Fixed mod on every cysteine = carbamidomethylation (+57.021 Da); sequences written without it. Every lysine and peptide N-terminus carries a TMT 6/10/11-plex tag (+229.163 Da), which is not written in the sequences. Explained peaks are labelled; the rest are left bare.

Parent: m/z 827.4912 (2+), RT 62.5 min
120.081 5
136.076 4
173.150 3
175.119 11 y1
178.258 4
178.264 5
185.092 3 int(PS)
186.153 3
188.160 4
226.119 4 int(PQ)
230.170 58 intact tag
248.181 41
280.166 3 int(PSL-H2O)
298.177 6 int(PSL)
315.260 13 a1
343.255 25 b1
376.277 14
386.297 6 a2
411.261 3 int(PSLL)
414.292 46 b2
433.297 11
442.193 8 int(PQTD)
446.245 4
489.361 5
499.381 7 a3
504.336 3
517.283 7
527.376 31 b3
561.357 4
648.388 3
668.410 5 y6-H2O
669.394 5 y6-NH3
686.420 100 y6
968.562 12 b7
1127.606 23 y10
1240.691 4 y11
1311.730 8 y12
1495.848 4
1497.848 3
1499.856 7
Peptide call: LALPQTDPSLLTR - 0.90
Calculated monoisotopic mass: 1652.9664 Da | Mass error: +0.9 ppm | Share of listed intensity explained: 74% | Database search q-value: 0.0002 | Protein: HEAT repeat-containing protein 1 (Heatr1, A0A8C2MP98) | Residues: 11-23 | Taxon: Cricetulus griseus | Precursor neutral mass: 1652.968 Da | Residues whose order the peaks leave open: P4-D7, P8-T12

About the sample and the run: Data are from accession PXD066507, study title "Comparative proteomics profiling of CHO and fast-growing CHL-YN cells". Material from Cricetulus griseus was analysed. RIPA lysis, DTT/iodoacetamide, SP3 cleanup, on-bead trypsin digestion, TMT10plex labelling, pooling, basic reversed-phase fractionation into 24 fractions; nanoLC C18 90 min gradient, Orbitrap Fusion Lumos, data-dependent top-15 HCD MS2. Experimental condition: tmt channels: CHO-K1-IgG cells, CHL-YN-IgG cells, lung tissue (triplicates); fraction: 12. Cleaved with trypsin. How were the spectra acquired? On Orbitrap Fusion Lumos, using HCD.